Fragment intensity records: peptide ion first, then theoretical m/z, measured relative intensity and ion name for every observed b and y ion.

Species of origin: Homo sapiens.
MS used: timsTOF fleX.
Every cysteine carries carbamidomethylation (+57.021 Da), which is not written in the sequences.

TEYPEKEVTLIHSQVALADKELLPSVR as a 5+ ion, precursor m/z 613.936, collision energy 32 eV
764.388 40 b(13) 2+
813.465 13 y(15) 2+
828.417 79 b(14) 2+
877.394 13 b(7)
913.470 42 b(16) 2+
938.536 36 y(17) 2+
941.578 18 y(8)
976.462 27 b(8)
1005.531 17 b(18) 2+
1056.605 29 y(9)
1063.044 100 b(19) 2+
1240.726 31 y(11)

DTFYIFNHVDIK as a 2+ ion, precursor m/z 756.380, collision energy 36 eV
725.394 40 y(6)
872.462 16 y(7)
901.409 97 b(7)
985.547 100 y(8)
1038.468 81 b(8)
1148.610 34 y(9)

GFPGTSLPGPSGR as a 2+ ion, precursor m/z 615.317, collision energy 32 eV
814.409 41 b(9)
871.463 66 y(9)
911.462 80 b(10)
928.485 88 y(10)
1025.537 100 y(11)